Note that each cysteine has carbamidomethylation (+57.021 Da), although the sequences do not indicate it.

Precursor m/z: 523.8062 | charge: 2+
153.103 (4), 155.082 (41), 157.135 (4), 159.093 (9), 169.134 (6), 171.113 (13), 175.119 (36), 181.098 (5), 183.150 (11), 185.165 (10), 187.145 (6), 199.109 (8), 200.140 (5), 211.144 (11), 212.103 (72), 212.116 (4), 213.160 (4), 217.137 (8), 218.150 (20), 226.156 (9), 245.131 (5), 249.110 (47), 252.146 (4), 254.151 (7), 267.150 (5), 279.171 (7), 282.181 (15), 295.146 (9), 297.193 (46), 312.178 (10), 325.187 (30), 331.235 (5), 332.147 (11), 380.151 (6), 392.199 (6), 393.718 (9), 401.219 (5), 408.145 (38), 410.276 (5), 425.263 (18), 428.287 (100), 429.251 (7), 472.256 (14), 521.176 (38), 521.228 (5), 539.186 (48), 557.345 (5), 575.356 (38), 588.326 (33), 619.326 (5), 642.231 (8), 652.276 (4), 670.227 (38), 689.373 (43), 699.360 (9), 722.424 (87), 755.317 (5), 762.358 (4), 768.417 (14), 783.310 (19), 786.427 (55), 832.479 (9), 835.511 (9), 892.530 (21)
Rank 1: (+26)-AGGIFFPLAK [85%]
Calculated mass: 1045.5961 Da
Error: +1.7 ppm
Intensity explained: 44%
Cleavages seen: 7 of 9
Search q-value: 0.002
Order not shown by the fragments: A1-G2, A9-K10
Assigned peaks:
218.150	y2
331.235	y3
428.287	y4
575.356	y5
722.424	y6
835.511	y7
892.530	y8
155.082	b2
212.103	b3
325.187	b4
472.256	b5
619.326	b6
200.140	y2-18
410.276	y4-18
297.193	a4
282.181	int. PLA
392.199	int. FFP
429.251	int. FPLA

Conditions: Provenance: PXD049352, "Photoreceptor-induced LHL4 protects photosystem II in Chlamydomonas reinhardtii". The sample was obtained from Chlamydomonas reinhardtii. Proteolysis was carried out with trypsin. Which instrument? Orbitrap Exploris 480.